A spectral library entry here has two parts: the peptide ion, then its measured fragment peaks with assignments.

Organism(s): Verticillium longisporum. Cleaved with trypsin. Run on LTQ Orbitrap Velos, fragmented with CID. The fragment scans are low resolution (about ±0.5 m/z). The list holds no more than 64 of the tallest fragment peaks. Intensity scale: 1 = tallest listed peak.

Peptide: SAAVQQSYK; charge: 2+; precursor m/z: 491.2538
productMz 158.98, rel 0.05
productMz 171.13, rel 0.05
productMz 173.32, rel 0.09
productMz 199.03, rel 0.06
productMz 204.01, rel 0.08
productMz 208.09, rel 0.04
productMz 226.30, rel 0.09
productMz 232.24, rel 0.05
productMz 280.24, rel 0.04
productMz 282.12, rel 0.07
productMz 303.23, rel 0.09
productMz 308.96, rel 0.07
productMz 310.17, rel 0.10, assignment y2
productMz 327.79, rel 0.09
productMz 345.33, rel 0.05
productMz 354.50, rel 0.04
productMz 373.81, rel 0.11
productMz 376.47, rel 0.06
productMz 383.25, rel 0.09
productMz 386.63, rel 0.07
productMz 390.14, rel 0.15
productMz 391.18, rel 0.06
productMz 391.96, rel 0.07
productMz 397.64, rel 0.07
productMz 403.47, rel 0.13
productMz 424.16, rel 0.04
productMz 432.12, rel 0.04
productMz 445.55, rel 0.09
productMz 446.30, rel 0.06
productMz 448.20, rel 0.05
productMz 451.67, rel 0.16
productMz 457.56, rel 0.12
productMz 458.68, rel 0.12
productMz 463.07, rel 0.10
productMz 465.31, rel 0.21
productMz 468.50, rel 0.08
productMz 472.09, rel 0.05
productMz 473.30, rel 0.70
productMz 474.07, rel 0.43
productMz 475.39, rel 0.37
productMz 477.80, rel 0.20
productMz 478.61, rel 0.09
productMz 481.80, rel 1.00, assignment precursor-H2O^2
productMz 482.82, rel 0.36
productMz 485.31, rel 0.05
productMz 503.57, rel 0.15
productMz 525.24, rel 0.05, assignment y4
productMz 536.46, rel 0.06
productMz 604.66, rel 0.07
productMz 636.35, rel 0.04, assignment y5-NH3
productMz 653.44, rel 0.16, assignment y5
productMz 654.40, rel 0.19, assignment b7-H2O
productMz 667.21, rel 0.10
productMz 671.54, rel 0.06
productMz 672.48, rel 0.05
productMz 682.60, rel 0.08
productMz 684.20, rel 0.06
productMz 708.85, rel 0.04
productMz 752.17, rel 0.08
productMz 764.44, rel 0.07
productMz 781.33, rel 0.96
productMz 782.55, rel 0.25
productMz 797.46, rel 0.05
productMz 824.68, rel 0.05
Chance of being right: 99%

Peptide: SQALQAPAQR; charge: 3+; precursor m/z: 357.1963
productMz 216.24, rel 0.02
productMz 236.26, rel 1.00, assignment y4^2
productMz 264.65, rel 0.12, assignment b5^2
productMz 271.79, rel 0.08, assignment y5^2
productMz 286.16, rel 0.01
productMz 287.24, rel 0.01
productMz 291.68, rel 0.03
productMz 300.18, rel 0.40, assignment b6^2
productMz 303.25, rel 0.02
productMz 326.85, rel 0.02
productMz 335.87, rel 0.04, assignment y6^2
productMz 339.22, rel 0.02
productMz 340.22, rel 0.01
productMz 348.03, rel 0.02
productMz 348.89, rel 0.02
productMz 374.30, rel 0.06, assignment y3
productMz 384.31, rel 0.01
productMz 392.36, rel 0.01
productMz 400.05, rel 0.02
productMz 417.37, rel 0.01
productMz 427.74, rel 0.03, assignment y8^2
productMz 469.28, rel 0.01
productMz 471.36, rel 0.78, assignment y4
productMz 472.41, rel 0.03, assignment y4+i
productMz 528.17, rel 0.24, assignment b5
productMz 542.39, rel 0.09, assignment y5
productMz 581.25, rel 0.04
productMz 582.25, rel 0.03
productMz 599.23, rel 0.25, assignment b6
productMz 600.44, rel 0.02
Chance of being right: 99%

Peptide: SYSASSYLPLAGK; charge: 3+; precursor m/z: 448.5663
productMz 178.12, rel 0.05
productMz 230.35, rel 0.04
productMz 234.88, rel 0.04
productMz 243.28, rel 0.18, assignment y5^2
productMz 251.31, rel 0.05, assignment b2
productMz 269.42, rel 0.04
productMz 275.28, rel 0.08, assignment y3
productMz 297.36, rel 0.04
productMz 299.25, rel 0.08
productMz 299.96, rel 0.05, assignment y6^2
productMz 309.80, rel 0.11
productMz 318.24, rel 0.06
productMz 322.17, rel 0.17
productMz 323.16, rel 0.06
productMz 333.17, rel 0.07
productMz 364.42, rel 0.04
productMz 373.62, rel 0.07
productMz 377.44, rel 0.05
productMz 381.38, rel 0.21, assignment y7^2
productMz 387.73, rel 0.05
productMz 389.96, rel 0.04
productMz 397.26, rel 0.05
productMz 404.62, rel 0.05
productMz 406.07, rel 0.07
productMz 412.61, rel 0.09
productMz 416.31, rel 0.10
productMz 420.14, rel 0.25
productMz 421.26, rel 0.05
productMz 421.96, rel 0.04
productMz 430.26, rel 0.64, assignment b8^2
productMz 431.39, rel 0.19
productMz 432.59, rel 0.12
productMz 434.88, rel 0.03
productMz 436.73, rel 0.33
productMz 439.56, rel 0.15
productMz 440.40, rel 0.06
productMz 473.54, rel 0.04
productMz 478.69, rel 0.05
productMz 485.35, rel 1.00, assignment y5
productMz 486.37, rel 0.33, assignment y5+i
productMz 501.35, rel 0.03
productMz 520.48, rel 0.03
productMz 534.38, rel 0.04
productMz 539.43, rel 0.04
productMz 547.45, rel 0.18, assignment y11^2
productMz 552.39, rel 0.06
productMz 571.09, rel 0.14, assignment b11^2
productMz 574.44, rel 0.07
productMz 576.42, rel 0.04
productMz 583.43, rel 0.10, assignment b6
productMz 598.61, rel 0.19, assignment y6
productMz 599.49, rel 0.04
productMz 609.31, rel 0.05
productMz 665.61, rel 0.07
productMz 710.29, rel 0.08
productMz 728.31, rel 0.13, assignment b7-H2O
productMz 729.09, rel 0.06
productMz 746.26, rel 0.24, assignment b7
productMz 747.44, rel 0.07, assignment b7+i
productMz 750.83, rel 0.04
productMz 766.54, rel 0.10
productMz 841.52, rel 0.10, assignment b8-H2O
productMz 859.52, rel 0.05, assignment b8
productMz 935.77, rel 0.04
Chance of being right: 99%